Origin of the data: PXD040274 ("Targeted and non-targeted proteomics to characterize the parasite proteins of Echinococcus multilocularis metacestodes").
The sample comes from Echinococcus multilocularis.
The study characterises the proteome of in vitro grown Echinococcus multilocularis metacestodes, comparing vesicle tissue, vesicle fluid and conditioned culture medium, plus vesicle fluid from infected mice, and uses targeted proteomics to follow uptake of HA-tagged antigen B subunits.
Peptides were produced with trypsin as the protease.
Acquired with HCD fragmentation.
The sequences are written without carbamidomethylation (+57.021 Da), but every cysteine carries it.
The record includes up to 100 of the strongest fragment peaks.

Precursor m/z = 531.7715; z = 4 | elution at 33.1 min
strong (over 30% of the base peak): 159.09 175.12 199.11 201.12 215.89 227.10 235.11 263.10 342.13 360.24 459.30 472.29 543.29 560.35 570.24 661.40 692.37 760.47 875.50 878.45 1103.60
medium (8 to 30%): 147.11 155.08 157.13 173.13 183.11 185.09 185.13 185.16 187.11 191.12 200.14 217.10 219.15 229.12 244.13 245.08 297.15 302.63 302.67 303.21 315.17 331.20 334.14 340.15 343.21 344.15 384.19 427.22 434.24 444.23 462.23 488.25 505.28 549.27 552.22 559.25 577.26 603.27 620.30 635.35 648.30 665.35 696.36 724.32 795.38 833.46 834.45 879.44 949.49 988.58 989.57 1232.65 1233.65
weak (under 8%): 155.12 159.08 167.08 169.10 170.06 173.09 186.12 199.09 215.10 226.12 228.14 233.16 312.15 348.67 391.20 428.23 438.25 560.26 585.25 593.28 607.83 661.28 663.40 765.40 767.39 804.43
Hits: {"FDAKDFAPEDIDVTTVGKR": 0.99}
Elemental formula: C94H146N24O32 | Calculated mass: 2123.0535 Da | Precursor mass error: +1.6 ppm | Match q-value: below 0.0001
Peak annotations: 175.12 -> y1, 303.21 -> y2, 360.24 -> y3, 459.30 -> y4, 560.35 -> y5, 661.40 -> y6, 331.20 -> y6 2+, 760.47 -> y7, 875.50 -> y8, 438.25 -> y8 2+, 988.58 -> y9, 1103.60 -> y10, 1232.65 -> y11, 665.35 -> y12 2+, 263.10 -> b2, 334.14 -> b3, 462.23 -> b4, 577.26 -> b5, 724.32 -> b6, 795.38 -> b7, 343.21 -> y3-NH3, 607.83 -> y11-H2O 2+, 765.40 -> y14-H2O 2+, 444.23 -> b4-H2O, 559.25 -> b5-H2O, 235.11 -> a2, 434.24 -> a4, 549.27 -> a5, 169.10 -> int AP, 173.13 -> int VT-CO, 183.11 -> int VT-H2O, 186.12 -> int GK, 187.11 -> int DV-CO, 199.11 -> int PE-CO, 200.14 -> int AK, 201.12 -> int VT, 215.10 -> int DV, 227.10 -> int PE, 229.12 -> int DI, 244.13 -> int KD, 245.08 -> int ED, 315.17 -> int DAK, 342.13 -> int PED, 344.15 -> int DID, 570.24 -> int PEDID, 1233.65 -> y11 M+1